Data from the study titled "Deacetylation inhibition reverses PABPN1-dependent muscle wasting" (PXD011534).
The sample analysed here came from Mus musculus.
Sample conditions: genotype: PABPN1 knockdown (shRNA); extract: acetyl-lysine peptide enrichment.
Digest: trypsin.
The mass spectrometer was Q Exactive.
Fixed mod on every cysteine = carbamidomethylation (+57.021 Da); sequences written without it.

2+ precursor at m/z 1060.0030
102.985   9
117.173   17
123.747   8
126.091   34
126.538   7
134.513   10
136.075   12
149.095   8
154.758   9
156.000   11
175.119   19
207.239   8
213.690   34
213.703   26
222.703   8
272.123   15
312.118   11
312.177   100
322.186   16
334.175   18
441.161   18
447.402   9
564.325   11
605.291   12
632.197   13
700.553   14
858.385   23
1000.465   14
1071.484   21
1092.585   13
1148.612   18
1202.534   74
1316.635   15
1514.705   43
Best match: GDVYK[Acetyl]AQIMNVSWSADHR
Probability correct: 90%
Modifications: acetylation on K5
Calculated monoisotopic mass: 2117.9953 Da
Cleavages seen: 7 of 17
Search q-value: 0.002
Source protein: Lipoamide acyltransferase component of branched-chain alpha-keto acid dehydrogenase complex, mitochondrial (Dbt, P53395)
Position in protein: 436-453
What each peak is:
312.177,y2
1202.534,y10
1514.705,y13
126.091,Imm-K(ac)-NH3
858.385,y7
1071.484,y9
175.119,y1
334.175,int YK[Acetyl]
272.123,b3
136.075,Imm-Y
605.291,b5